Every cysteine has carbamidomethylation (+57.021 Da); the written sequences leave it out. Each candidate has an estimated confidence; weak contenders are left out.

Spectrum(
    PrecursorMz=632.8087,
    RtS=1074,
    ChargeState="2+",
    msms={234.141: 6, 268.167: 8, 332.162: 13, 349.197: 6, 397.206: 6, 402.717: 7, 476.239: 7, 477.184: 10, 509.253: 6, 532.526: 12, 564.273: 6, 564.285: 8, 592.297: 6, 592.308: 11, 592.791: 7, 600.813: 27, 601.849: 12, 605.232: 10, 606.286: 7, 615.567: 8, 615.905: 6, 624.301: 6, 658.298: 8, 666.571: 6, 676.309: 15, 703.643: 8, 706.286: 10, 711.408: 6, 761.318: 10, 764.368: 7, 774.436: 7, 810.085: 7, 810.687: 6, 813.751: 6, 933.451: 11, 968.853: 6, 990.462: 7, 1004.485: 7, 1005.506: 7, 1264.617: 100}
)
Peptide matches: {"M[Oxidation]LAEKAEAEQ[Deamidated]K": 0.95}
PTMs: oxidation on M1 and deamidation on Q10; Precursor mass error: +0.9 ppm; Explained intensity: 20%; Backbone bonds with an ion: 5 of 10; Species: Chryseobacterium nematophagum
Fragment matches:
mz,ion
268.167,b(3)-CH4SO
332.162,b(3)
397.206,b(4)-CH4SO
402.717,y(7)^2
476.239,y(4)
624.301,p-NH3^2
658.298,y(6)-H2O
676.309,y(6)
933.451,y(8)
1004.485,y(9)

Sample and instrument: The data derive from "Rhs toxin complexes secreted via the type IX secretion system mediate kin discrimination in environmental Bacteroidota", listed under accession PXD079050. Organism of origin: Chryseobacterium nematophagum. Conditions of this sample: material: culture supernatant (secreted proteins); genotype: wild type; time: overnight culture; extract: TCA precipitation. The peptides result from digestion with trypsin. Measurements were performed with timsTOF HT as the instrument.